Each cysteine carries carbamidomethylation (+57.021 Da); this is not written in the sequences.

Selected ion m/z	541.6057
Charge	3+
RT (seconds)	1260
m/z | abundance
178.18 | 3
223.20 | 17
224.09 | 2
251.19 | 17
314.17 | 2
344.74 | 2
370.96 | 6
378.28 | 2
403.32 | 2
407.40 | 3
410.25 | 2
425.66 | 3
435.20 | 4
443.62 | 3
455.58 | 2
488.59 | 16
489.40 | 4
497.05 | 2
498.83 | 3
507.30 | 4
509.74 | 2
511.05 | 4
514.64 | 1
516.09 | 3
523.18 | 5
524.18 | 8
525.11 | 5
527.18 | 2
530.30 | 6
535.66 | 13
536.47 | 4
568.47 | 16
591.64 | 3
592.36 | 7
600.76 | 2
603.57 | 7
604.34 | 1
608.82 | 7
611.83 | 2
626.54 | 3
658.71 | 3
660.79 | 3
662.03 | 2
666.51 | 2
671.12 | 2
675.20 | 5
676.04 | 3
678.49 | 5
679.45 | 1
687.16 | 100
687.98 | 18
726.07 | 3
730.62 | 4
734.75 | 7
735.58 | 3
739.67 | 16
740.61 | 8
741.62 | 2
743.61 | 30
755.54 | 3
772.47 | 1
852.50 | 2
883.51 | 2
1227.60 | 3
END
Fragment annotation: 488.59 -> y4; 603.57 -> y5 +D; 370.96 -> y6(2+) +H; 435.20 -> y7(2+) +Q; 658.71 -> y11(2+); 687.16 -> y12(2+) +G; 743.61 -> y13(2+) +I; 251.19 -> b2 +HI; 407.40 -> b4 +GV; 592.36 -> b6 +GQ; 755.54 -> b7 +Y; 511.05 -> b9(2+) +QH; 568.47 -> b10(2+) +D; 675.20 -> b12(2+) +VN; 223.20 -> a2; 489.40 -> y4 isotope
Candidates, best first:
  HIGVGQYQHDVNQK (secure)
Modified residues: none; Intensity explained: 56%; Precursor neutral mass: 1621.795 Da; Order not shown by the fragments: G5-Q6, V11-N12, Q13-K14

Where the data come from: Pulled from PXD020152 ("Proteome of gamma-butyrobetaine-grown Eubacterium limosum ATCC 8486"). This one is from Eubacterium limosum. The sample: strain: ATCC 8486; genome: CP019962.1; material: cells; treatment: gamma-butyrobetaine as growth substrate; dose: 50 mM; medium: defined anaerobic low salt medium. The protein sample was treated with trypsin for digestion. Spectra from Orbitrap Fusion. The fragment scans are low resolution (about ±0.5 m/z).